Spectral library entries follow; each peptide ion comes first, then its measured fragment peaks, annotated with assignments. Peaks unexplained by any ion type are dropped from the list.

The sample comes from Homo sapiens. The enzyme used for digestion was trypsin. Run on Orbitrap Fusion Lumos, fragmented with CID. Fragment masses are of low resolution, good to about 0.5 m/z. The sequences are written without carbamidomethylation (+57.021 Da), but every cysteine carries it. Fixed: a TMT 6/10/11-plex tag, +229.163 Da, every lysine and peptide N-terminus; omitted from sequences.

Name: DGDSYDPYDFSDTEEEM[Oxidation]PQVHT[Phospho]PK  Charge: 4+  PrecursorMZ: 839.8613
```text
	376.23 Th, 17 y1
	558.53 Th, 51 y7++
	604.45 Th, 8 b4
	631.70 Th, 19 y8++
	696.21 Th, 12 y9++
	700.85 Th, 22 y15+++
	760.86 Th, 27 y10++ or y17-H3PO4+++
	767.10 Th, 33 b5
	768.21 Th, 11 b5 13C
	791.32 Th, 31 y4
	825.91 Th, 100 y18+++
	854.60 Th, 18 b13++
	876.14 Th, 38 y12++
	882.24 Th, 62 b6
	883.27 Th, 30 b6 13C
	909.87 Th, 13 b14-H2O++
	919.11 Th, 11 b14++
	933.76 Th, 38 y13++
	977.25 Th, 45 y14++
	1050.74 Th, 9 y15++
	1108.33 Th, 18 y16++
	1121.43 Th, 10 b17++
	1142.38 Th, 14 b8
	1257.38 Th, 14 b9
	1404.45 Th, 7 b10
```
Probability: 99%